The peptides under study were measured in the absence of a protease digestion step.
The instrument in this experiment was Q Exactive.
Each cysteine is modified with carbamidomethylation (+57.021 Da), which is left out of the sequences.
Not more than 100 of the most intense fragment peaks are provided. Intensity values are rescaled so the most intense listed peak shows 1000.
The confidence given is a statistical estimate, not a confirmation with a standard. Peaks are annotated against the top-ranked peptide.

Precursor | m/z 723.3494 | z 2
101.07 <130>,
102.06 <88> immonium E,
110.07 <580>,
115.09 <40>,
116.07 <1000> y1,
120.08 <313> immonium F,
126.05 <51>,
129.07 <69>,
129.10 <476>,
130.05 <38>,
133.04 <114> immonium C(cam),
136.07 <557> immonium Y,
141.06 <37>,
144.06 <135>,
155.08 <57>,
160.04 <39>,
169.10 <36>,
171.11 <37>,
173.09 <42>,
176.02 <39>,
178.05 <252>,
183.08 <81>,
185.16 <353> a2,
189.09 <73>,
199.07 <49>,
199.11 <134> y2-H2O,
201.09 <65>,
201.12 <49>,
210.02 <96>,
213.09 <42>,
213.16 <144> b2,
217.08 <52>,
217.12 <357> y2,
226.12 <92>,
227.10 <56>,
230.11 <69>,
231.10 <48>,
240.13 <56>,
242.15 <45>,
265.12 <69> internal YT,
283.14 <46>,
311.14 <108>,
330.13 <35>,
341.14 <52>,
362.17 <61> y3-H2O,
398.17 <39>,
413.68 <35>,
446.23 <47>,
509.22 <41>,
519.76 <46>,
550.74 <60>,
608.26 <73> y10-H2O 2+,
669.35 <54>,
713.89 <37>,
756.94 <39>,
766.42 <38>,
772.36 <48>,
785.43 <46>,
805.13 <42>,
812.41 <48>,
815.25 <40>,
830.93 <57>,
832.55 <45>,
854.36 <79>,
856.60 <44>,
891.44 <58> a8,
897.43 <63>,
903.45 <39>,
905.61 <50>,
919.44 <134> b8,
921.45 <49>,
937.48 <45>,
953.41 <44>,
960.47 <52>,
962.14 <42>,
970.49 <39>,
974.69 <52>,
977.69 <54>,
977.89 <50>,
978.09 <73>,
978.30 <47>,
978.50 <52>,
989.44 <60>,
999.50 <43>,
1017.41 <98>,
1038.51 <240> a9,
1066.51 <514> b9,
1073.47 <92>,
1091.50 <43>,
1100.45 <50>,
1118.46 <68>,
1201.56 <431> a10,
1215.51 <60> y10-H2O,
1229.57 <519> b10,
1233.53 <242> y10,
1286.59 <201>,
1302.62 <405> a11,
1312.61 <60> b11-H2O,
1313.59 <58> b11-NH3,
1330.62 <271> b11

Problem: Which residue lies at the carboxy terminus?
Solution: P (proline).

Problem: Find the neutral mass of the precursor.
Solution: With 1.00728 as the proton mass, (m/z − 1.00728) × 2 = 1444.684 Da.

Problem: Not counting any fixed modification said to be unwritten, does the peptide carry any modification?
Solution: Modifications to report: none.

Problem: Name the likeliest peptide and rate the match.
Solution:
  LVCGERGFFYTP - 0.99

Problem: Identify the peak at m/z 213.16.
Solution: m/z 213.16 represents b2, namely the first 2 residues (LV), charge 1+.

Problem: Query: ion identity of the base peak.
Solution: The ion y1 accounts for m/z 116.07: the last residue (P), charge 1+.

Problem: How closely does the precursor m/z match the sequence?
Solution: Error in ppm: +2.3 (calculated m/z 723.3477).